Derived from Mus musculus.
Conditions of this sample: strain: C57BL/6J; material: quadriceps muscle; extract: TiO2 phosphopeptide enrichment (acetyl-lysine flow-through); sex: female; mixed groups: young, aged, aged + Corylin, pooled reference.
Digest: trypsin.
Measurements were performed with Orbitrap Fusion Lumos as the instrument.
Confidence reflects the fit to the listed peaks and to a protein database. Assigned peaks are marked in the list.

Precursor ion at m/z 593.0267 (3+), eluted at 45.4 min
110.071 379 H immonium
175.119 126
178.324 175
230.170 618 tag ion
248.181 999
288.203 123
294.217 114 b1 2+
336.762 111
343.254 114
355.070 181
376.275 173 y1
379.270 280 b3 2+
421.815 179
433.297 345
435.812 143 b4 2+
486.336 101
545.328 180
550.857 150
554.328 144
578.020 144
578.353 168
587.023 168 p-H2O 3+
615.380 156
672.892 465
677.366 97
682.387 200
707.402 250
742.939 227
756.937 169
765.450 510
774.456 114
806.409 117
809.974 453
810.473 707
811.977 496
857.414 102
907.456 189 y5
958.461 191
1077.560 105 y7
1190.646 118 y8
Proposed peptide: [+229.1629]-K[+229.1629]LGLRC[+47.9847]HSK[+229.1629] - about even, 60%